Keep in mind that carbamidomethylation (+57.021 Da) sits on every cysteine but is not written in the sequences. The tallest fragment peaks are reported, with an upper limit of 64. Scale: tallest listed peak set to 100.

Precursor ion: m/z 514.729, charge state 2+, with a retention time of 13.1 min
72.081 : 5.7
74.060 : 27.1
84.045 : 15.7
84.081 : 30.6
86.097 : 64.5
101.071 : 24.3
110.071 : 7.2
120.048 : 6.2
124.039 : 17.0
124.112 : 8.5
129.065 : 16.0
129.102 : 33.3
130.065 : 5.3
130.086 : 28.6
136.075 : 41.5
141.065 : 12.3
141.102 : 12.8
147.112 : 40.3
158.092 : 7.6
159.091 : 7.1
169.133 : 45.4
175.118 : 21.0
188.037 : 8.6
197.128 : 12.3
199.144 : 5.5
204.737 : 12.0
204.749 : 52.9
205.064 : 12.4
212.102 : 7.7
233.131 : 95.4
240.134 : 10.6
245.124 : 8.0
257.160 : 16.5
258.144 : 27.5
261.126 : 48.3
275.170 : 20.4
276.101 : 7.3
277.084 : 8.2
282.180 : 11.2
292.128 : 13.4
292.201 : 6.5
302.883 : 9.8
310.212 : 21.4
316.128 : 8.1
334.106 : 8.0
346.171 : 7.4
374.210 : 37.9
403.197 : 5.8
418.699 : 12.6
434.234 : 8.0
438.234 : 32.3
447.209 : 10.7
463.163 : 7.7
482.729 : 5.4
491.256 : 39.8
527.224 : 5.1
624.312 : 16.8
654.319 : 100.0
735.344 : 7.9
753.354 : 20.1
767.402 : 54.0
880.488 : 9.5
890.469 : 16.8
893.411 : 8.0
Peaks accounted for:
y1 147.112
y2 275.170
y3 438.234
y4 624.312
y5 753.354
b2 129.065
b3 276.101
y1-H2O 129.102
y1-NH3 130.086
y2-H2O 257.160
y2-NH3 258.144
y5-H2O 735.344
y7-CH4SO 893.411
b3-CH4SO 212.102
b5-CH4SO 527.224
a2 101.071
precursor-CH4SO^2+ 482.729
internal GM[Oxidation]E 334.106
internal M[Oxidation]EW 463.163
imm E-H2O 84.045
imm K-NH3 84.081
imm Y 136.075
imm W 159.091
Best hit: AGM[Oxidation]EWYQK
Conf.: secure, 99%
Theoretical neutral mass: 1027.4433 Da
Share of listed intensity explained: 33%
Bond coverage: 6 of 7
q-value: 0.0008
Protein's organism: Mus musculus
Stretches of unproven order: A1-G2

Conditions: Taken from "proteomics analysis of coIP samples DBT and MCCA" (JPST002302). The sample was obtained from Mus musculus. Sample conditions: treatment: anti-MCCA antibody pull-down. The digesting enzyme was trypsin. Spectra from Q Exactive, fragmentation method HCD.